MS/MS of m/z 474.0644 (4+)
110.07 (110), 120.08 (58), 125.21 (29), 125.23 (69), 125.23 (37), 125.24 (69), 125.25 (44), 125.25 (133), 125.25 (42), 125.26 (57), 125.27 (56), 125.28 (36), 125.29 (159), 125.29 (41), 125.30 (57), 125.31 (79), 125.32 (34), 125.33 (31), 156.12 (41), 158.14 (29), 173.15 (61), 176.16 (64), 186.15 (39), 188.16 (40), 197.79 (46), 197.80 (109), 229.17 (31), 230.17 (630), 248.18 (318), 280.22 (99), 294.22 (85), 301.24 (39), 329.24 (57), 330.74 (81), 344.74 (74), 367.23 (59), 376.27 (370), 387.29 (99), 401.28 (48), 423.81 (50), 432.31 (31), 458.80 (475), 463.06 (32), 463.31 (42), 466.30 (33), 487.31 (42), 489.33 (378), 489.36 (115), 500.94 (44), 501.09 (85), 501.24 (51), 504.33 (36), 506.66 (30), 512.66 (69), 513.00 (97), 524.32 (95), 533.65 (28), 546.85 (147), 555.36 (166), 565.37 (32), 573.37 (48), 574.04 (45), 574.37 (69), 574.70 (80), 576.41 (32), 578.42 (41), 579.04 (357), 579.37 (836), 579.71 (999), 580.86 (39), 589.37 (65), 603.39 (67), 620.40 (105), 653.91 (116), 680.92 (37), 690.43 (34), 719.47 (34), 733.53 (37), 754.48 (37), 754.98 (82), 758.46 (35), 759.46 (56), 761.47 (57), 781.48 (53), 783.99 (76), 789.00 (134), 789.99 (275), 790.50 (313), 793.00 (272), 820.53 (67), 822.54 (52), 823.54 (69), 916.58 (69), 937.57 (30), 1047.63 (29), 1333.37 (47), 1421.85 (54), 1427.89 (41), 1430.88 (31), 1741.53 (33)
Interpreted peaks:
y1 +K[TMT6plex]	376.27
y2 +K[TMT6plex]	733.53
y3(2+) +I	423.81
y4(2+) +M	489.33
y5(2+) +D	546.85
y6(2+) +L	603.39
y7(2+) +T	653.91
b1(2+) +[TMT6plex]-K[TMT6plex]	294.22
b2(2+) +T	344.74
b3(2+) +L	401.28
b4 +D	916.58
b4(2+)	458.80
b5 +M	1047.63
b5(2+)	524.32
b6(2+) +I	580.86
b7(3+) +K[TMT6plex]	506.66
tag ion	230.17
Likeliest peptide: [TMT6plex]-K[TMT6plex]TLDMIK[TMT6plex]K[TMT6plex], secure
Modifications: a TMT 6/10/11-plex tag on the N-terminus, a TMT 6/10/11-plex tag on K1, a TMT 6/10/11-plex tag on K7 and a TMT 6/10/11-plex tag on K8
Calculated monoisotopic mass: 1892.2304 Da
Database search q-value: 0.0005
Observed mass: 1892.228 Da
Stretches of unproven order: none

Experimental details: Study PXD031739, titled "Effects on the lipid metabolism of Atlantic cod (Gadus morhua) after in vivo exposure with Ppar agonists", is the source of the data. The biological source of the sample is Gadus morhua. Liver lysed in urea, trypsin digested, TMT 10-plex labelled, high-pH reversed-phase fractionated into 8 fractions, 2-hour nano-LC gradient, Q Exactive HF. Digestion: trypsin. Acquired with HCD fragmentation.